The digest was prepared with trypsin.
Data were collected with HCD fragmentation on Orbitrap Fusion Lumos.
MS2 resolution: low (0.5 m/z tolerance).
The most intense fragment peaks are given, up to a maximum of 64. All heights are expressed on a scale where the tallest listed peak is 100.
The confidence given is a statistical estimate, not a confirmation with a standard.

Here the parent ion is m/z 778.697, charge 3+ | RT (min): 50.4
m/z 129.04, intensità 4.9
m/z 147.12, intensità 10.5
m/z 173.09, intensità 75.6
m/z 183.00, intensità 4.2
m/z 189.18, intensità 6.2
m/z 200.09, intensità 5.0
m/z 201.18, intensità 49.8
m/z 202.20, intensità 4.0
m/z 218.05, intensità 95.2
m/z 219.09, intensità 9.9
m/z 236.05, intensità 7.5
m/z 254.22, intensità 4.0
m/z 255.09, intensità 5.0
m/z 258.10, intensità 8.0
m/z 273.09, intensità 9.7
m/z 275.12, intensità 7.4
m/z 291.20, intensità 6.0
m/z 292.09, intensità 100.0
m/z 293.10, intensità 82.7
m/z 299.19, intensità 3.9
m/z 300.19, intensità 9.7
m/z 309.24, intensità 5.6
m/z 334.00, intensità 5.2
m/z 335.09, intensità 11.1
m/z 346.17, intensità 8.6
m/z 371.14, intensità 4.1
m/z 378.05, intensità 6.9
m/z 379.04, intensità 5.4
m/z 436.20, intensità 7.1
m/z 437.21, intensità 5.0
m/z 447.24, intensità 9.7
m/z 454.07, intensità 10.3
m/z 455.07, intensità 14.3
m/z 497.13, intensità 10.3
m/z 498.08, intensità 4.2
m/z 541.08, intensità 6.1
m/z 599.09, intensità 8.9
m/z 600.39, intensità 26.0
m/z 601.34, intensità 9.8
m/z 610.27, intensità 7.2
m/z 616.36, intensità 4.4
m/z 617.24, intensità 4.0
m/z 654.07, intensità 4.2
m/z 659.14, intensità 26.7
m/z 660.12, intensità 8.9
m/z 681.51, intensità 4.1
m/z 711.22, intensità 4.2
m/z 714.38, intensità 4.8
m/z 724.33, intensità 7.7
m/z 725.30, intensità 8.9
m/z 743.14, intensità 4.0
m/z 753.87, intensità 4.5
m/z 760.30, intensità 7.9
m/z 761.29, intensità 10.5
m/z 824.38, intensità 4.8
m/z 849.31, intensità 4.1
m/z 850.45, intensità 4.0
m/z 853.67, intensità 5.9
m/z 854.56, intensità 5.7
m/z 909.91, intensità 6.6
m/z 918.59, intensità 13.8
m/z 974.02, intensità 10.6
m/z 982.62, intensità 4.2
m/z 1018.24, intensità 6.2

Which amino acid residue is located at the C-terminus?
Lysine (K).

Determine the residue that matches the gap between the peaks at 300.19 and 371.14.
The gap is 70.95, which matches alanine (A), residue mass 71.04.

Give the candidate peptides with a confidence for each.
- TVVAQEC(cam)VHQNENNTYTAQK: secure, 99%

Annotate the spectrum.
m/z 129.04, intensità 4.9 unassigned
m/z 147.12, intensità 10.5 y1
m/z 173.09, intensità 75.6 a2
m/z 183.00, intensità 4.2 unassigned
m/z 189.18, intensità 6.2 unassigned
m/z 200.09, intensità 5.0 unassigned
m/z 201.18, intensità 49.8 b2
m/z 202.20, intensità 4.0 unassigned
m/z 218.05, intensità 95.2 unassigned
m/z 219.09, intensità 9.9 unassigned
m/z 236.05, intensità 7.5 unassigned
m/z 254.22, intensità 4.0 unassigned
m/z 255.09, intensità 5.0 unassigned
m/z 258.10, intensità 8.0 y2-NH3
m/z 273.09, intensità 9.7 unassigned
m/z 275.12, intensità 7.4 y2
m/z 291.20, intensità 6.0 unassigned
m/z 292.09, intensità 100.0 unassigned
m/z 293.10, intensità 82.7 unassigned
m/z 299.19, intensità 3.9 unassigned
m/z 300.19, intensità 9.7 b3
m/z 309.24, intensità 5.6 unassigned
m/z 334.00, intensità 5.2 unassigned
m/z 335.09, intensità 11.1 unassigned
m/z 346.17, intensità 8.6 y3
m/z 371.14, intensità 4.1 b4
m/z 378.05, intensità 6.9 unassigned
m/z 379.04, intensità 5.4 unassigned
m/z 436.20, intensità 7.1 unassigned
m/z 437.21, intensità 5.0 unassigned
m/z 447.24, intensità 9.7 y4
m/z 454.07, intensità 10.3 unassigned
m/z 455.07, intensità 14.3 unassigned
m/z 497.13, intensità 10.3 unassigned
m/z 498.08, intensità 4.2 unassigned
m/z 541.08, intensità 6.1 unassigned
m/z 599.09, intensità 8.9 unassigned
m/z 600.39, intensità 26.0 a6
m/z 601.34, intensità 9.8 unassigned
m/z 610.27, intensità 7.2 unassigned
m/z 616.36, intensità 4.4 unassigned
m/z 617.24, intensità 4.0 unassigned
m/z 654.07, intensità 4.2 unassigned
m/z 659.14, intensità 26.7 unassigned
m/z 660.12, intensità 8.9 unassigned
m/z 681.51, intensità 4.1 unassigned
m/z 711.22, intensità 4.2 unassigned
m/z 714.38, intensità 4.8 unassigned
m/z 724.33, intensità 7.7 y12++
m/z 725.30, intensità 8.9 unassigned
m/z 743.14, intensità 4.0 unassigned
m/z 753.87, intensità 4.5 unassigned
m/z 760.30, intensità 7.9 unassigned
m/z 761.29, intensità 10.5 unassigned
m/z 824.38, intensità 4.8 unassigned
m/z 849.31, intensità 4.1 unassigned
m/z 850.45, intensità 4.0 unassigned
m/z 853.67, intensità 5.9 unassigned
m/z 854.56, intensità 5.7 unassigned
m/z 909.91, intensità 6.6 unassigned
m/z 918.59, intensità 13.8 y15++
m/z 974.02, intensità 10.6 unassigned
m/z 982.62, intensità 4.2 y16++
m/z 1018.24, intensità 6.2 unassigned